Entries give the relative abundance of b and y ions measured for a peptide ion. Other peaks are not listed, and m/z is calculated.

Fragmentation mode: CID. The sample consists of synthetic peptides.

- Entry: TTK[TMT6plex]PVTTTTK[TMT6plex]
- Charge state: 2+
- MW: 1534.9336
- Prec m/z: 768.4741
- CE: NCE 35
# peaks
1) 376.2757;12.00% y1
2) 390.7369;2.00% y5 2+
3) 477.3234;15.00% y2
4) 479.7922;2.00% b7 2+
5) 488.7975;2.00% y7 2+
6) 560.3605;46.00% b3
7) 578.3711;8.00% y3
8) 580.8398;4.00% b9 2+
9) 667.4264;64.99% y8 2+
10) 679.4188;13.00% y4
11) 717.9503;10.00% y9 2+
12) 756.4817;20.00% b5
13) 780.4664;12.00% y5
14) 857.5294;6.00% b6
15) 879.5349;4.00% y6
16) 958.5771;4.00% b7
17) 976.5876;100.00% y7
18) 1059.6248;7.00% b8
19) 1160.6724;7.00% b9
20) 1333.8456;2.00% y8
$$$$

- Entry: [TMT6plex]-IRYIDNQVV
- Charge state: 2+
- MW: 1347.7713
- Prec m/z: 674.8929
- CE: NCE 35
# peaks
1) 343.2543;2.00% b1
2) 445.7685;45.00% b5 2+
3) 459.2562;1.00% y4
4) 499.3554;2.00% b2
5) 502.7899;8.00% b6 2+
6) 503.7694;2.00% y8 2+
7) 566.8193;83.01% b7 2+
8) 574.2831;1.00% y5
9) 616.3535;100.00% b8 2+
10) 775.5027;2.00% b4
11) 890.5297;12.00% b5
12) 1004.5726;4.00% b6
13) 1006.5316;2.00% y8
14) 1132.6312;8.00% b7
$$$$

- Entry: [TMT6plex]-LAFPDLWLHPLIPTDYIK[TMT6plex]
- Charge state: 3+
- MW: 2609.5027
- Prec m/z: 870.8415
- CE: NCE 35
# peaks
1) 343.2543;7.41% b1
2) 376.2757;11.11% y1
3) 414.2914;11.11% b2
4) 489.3598;3.70% y2
5) 561.3598;11.11% b3
6) 644.8893;7.41% y9 2+
7) 652.4232;22.22% y3
8) 661.8766;37.04% b9 2+
9) 710.4030;7.41% b10 2+
10) 713.4188;7.41% y10 2+
11) 767.4501;37.04% y4
12) 769.9608;3.70% y11 2+
13) 773.4395;29.64% b5
14) 823.4870;100.00% b12 2+
15) 863.0005;14.82% y12 2+
16) 886.5236;22.22% b6
17) 919.5425;14.82% y13 2+
18) 965.5505;92.58% y6
19) 980.0507;7.41% b15 2+
20) 1025.5824;3.70% y15 2+
21) 1072.6029;14.82% b7
22) 1078.6345;7.41% y7
23) 1134.6351;7.41% y17 2+
24) 1185.6869;44.43% b8
25) 1191.7186;7.41% y8
26) 1288.7714;55.57% y9
27) 1322.7458;11.11% b9
$$$$

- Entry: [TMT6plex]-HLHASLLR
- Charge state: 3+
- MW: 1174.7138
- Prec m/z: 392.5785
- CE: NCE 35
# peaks
1) 175.1190;7.00% y1
2) 240.6602;2.00% b2 2+
3) 288.2030;4.00% y2
4) 309.1897;68.02% b3 2+
5) 344.7083;25.00% b4 2+
6) 348.7112;37.99% y6 2+
7) 367.2291;31.01% b1
8) 388.2242;2.00% b5 2+
9) 401.2871;6.00% y3
10) 405.2532;7.00% y7 2+
11) 444.7663;4.00% b6 2+
12) 480.3132;58.01% b2
13) 488.3191;52.98% y4
14) 501.3083;4.00% b7 2+
15) 559.3562;100.00% y5
16) 617.3721;3.00% b3
17) 696.4152;4.00% y6
$$$$

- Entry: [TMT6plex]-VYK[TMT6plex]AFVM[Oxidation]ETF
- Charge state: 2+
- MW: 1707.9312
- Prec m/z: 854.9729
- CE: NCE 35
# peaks
1) 267.1339;2.00% y2
2) 329.2386;11.00% b1
3) 492.3019;6.00% b2
4) 534.3363;43.99% b5 2+
5) 543.2119;11.00% y4
6) 583.8705;91.02% b6 2+
7) 642.2803;2.00% y5
8) 657.3882;37.99% b7 2+
9) 690.8572;46.00% y9 2+
10) 721.9095;83.01% b8 2+
11) 772.4333;100.00% b9 2+
12) 789.3488;5.00% y6
13) 920.5970;14.00% b4
14) 1067.6654;22.00% b5
15) 1166.7338;34.01% b6
16) 1217.6438;6.00% y8
17) 1313.7692;4.00% b7
18) 1380.7070;15.00% y9
19) 1442.8118;1.00% b8
$$$$